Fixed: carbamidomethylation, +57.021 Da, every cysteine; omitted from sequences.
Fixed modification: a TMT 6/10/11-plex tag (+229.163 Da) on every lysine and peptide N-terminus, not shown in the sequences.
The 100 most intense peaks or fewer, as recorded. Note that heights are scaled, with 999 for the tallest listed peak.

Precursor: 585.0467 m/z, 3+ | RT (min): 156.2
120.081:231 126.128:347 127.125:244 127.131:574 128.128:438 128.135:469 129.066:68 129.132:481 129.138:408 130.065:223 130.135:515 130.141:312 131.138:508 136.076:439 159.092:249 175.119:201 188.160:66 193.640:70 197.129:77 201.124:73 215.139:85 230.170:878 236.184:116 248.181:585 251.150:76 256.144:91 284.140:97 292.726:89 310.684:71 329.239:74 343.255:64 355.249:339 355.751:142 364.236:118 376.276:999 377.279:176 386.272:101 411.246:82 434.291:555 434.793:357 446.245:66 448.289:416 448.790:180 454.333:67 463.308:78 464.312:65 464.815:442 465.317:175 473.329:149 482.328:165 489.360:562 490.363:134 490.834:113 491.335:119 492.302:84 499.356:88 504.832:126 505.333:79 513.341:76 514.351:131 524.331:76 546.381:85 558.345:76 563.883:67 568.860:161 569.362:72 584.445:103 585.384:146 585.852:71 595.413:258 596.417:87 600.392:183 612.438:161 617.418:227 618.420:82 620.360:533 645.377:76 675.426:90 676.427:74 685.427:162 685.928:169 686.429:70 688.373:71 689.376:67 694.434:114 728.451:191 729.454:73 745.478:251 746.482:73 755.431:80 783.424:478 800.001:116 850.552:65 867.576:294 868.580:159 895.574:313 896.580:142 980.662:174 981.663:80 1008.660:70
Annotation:
376.276	y1
489.360	y2
617.418	y3
745.478	y4
386.272	b1
193.640	b1 2+
499.356	b2
612.438	b3
355.249	b4 2+
895.574	b5
448.289	b5 2+
1008.660	b6
504.832	b6 2+
568.860	b7 2+
600.392	y3-NH3
728.451	y4-NH3
482.328	b2-NH3
595.413	b3-NH3
867.576	a5
980.662	a6
159.092	immonium W
230.170	tag ion
126.128	tag reporter
127.125	tag reporter
127.131	tag reporter
128.128	tag reporter
128.135	tag reporter
129.132	tag reporter
129.138	tag reporter
130.135	tag reporter
130.141	tag reporter
131.138	tag reporter
355.751	b4 2+ isotope
377.279	y1 isotope
448.790	b5 2+ isotope
490.363	y2 isotope
505.333	b6 2+ isotope
569.362	b7 2+ isotope
596.417	b3-NH3 isotope
618.420	y3 isotope
729.454	y4-NH3 isotope
746.482	y4 isotope
868.580	a5 isotope
896.580	b5 isotope
981.663	a6 isotope
Proposed peptides:
* RIIPWIQQLK - firm
Molecular formula: C78[13C]8H143N19[15N]2O17
Calculated monoisotopic mass: 1752.1180 Da
Precursor error: +0.2 ppm
Backbone bonds with an ion: 9 of 9
Protein: Mediator of RNA polymerase II transcription subunit 14 (MED14, O60244)
Location: 488-497
Neutral mass: 1752.118 Da
Order not fixed by the main ion series: none

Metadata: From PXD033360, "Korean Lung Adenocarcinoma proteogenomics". Sample: Homo sapiens. Conditions of this sample: material: lung tissue; clinical group: never-smoker lung adenocarcinoma without EGFR or ALK alteration; extract: tryptic peptides, high-pH reversed-phase fraction, global proteome; fraction: 9. Enzyme used for proteolysis: trypsin. Recorded with HCD fragmentation (instrument: Q Exactive).